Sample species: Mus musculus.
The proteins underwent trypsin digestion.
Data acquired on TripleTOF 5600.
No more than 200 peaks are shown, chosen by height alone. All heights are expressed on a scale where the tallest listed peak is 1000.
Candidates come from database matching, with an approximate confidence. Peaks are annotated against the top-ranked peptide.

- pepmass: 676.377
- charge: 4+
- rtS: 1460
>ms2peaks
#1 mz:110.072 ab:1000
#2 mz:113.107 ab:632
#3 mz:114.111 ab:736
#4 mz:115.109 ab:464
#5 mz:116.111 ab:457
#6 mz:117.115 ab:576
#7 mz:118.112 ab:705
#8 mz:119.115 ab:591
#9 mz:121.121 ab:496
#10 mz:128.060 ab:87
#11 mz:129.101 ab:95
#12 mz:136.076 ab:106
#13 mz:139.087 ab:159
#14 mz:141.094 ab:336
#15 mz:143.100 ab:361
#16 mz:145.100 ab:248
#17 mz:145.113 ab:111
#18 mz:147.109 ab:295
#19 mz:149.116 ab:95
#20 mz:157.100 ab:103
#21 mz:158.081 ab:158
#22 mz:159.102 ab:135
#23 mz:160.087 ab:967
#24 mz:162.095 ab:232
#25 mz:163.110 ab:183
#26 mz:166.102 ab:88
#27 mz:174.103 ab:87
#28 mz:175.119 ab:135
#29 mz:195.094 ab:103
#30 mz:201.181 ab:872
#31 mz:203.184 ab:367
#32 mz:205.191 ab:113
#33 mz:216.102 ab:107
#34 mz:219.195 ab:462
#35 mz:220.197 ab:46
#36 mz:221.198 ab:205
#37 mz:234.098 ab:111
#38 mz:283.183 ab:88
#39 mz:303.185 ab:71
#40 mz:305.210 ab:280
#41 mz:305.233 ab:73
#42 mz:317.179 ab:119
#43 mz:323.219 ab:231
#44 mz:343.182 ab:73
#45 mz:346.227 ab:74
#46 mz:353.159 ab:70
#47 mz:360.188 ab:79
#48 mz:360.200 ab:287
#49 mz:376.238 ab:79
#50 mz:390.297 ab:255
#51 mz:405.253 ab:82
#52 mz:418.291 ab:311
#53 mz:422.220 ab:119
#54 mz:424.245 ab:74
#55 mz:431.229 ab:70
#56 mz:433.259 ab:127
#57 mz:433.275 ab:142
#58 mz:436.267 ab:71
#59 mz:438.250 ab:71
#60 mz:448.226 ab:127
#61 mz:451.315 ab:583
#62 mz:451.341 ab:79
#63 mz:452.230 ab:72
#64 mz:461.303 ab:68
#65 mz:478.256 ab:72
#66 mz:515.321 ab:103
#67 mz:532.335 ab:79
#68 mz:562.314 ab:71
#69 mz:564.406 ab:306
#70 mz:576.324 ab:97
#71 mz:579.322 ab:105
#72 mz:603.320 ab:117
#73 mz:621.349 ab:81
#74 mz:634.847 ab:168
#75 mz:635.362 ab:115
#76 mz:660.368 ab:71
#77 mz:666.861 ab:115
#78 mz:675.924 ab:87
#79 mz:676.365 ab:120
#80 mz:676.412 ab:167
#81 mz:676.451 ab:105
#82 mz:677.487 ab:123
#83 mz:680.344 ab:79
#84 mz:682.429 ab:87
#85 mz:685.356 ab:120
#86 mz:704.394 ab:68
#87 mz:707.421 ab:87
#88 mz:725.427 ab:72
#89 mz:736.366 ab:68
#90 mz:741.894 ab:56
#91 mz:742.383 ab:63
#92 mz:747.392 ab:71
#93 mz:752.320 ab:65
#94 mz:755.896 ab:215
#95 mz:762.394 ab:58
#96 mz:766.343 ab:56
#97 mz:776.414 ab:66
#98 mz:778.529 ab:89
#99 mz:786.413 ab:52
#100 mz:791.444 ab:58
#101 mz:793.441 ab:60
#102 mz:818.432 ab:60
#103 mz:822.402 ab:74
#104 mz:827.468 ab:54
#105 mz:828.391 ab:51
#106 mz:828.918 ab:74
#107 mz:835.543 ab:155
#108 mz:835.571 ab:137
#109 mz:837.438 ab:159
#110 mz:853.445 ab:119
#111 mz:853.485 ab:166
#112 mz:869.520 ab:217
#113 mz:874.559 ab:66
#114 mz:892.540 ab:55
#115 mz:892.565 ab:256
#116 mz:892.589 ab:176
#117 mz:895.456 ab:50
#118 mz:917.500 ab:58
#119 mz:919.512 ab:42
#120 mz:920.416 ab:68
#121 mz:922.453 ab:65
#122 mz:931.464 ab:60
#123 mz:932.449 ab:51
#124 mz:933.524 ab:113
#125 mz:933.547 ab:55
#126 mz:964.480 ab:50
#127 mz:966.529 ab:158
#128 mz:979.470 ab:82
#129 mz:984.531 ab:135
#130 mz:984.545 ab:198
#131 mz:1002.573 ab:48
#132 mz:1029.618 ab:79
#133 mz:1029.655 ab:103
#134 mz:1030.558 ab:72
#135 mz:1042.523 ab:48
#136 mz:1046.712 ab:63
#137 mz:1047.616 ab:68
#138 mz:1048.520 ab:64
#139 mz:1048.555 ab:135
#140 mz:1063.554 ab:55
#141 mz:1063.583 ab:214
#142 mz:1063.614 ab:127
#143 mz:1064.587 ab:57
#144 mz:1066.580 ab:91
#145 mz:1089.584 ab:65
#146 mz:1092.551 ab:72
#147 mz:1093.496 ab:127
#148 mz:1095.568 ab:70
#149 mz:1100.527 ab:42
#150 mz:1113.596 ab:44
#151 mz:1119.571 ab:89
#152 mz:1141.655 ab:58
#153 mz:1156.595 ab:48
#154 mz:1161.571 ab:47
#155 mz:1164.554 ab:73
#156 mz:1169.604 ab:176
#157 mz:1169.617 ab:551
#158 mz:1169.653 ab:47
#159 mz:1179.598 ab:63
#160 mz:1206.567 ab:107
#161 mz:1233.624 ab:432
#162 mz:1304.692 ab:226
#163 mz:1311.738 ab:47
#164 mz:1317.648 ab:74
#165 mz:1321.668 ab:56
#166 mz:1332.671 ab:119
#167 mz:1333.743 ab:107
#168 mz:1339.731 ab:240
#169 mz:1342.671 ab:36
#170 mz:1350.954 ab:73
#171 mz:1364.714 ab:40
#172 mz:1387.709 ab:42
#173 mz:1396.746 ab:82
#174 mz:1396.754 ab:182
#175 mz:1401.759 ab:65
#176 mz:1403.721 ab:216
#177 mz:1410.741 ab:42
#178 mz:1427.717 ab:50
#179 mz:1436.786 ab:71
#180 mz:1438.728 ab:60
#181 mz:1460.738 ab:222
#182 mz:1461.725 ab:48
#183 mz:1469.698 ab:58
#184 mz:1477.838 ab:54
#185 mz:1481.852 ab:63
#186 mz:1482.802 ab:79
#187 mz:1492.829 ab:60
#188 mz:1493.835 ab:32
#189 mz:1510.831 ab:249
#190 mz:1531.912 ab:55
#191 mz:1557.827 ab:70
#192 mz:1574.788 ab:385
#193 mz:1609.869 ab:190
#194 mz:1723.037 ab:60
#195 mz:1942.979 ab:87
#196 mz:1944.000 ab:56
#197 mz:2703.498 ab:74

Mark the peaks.
y1 at 451.32, y2 at 564.41, y4 at 778.53, y5 at 835.54, y6 at 892.57, y7 at 1029.62, y7++ at 515.32, y19+++ at 762.39, b1 at 418.29, b5 at 933.52, b6 at 1048.56, b7 at 1119.57, b8 at 1233.62, b9 at 1332.67, b9++ at 666.86, b10 at 1403.72, b11 at 1460.74, b12 at 1574.79, b13++ at 837.44, y6-H2O at 874.56, b3-NH3 at 704.39, b6-CH4SO at 984.53, b8-CH4SO at 1169.62, b11-CH4SO at 1396.75, b13-NH3++ at 828.92, a1 at 390.30, a9 at 1304.69, imm H at 110.07, whole tag at 305.21, reporter at 113.11, reporter at 114.11, reporter at 115.11, reporter at 116.11, reporter at 117.12, reporter at 118.11, reporter at 119.12, reporter at 121.12

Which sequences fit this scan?
(itraq8)-IM(ox)RPDDANVAGNVHGGTILK(itraq8) - 99%
Likely also present: (itraq8)-QVK(itraq8)PLPAPLDGQR/3 at m/z 676.41, with y1 at 175.12, y3 at 360.20, b2 at 532.34, y6 at 685.36, y8 at 853.45, y9 at 966.53, y10 at 1063.58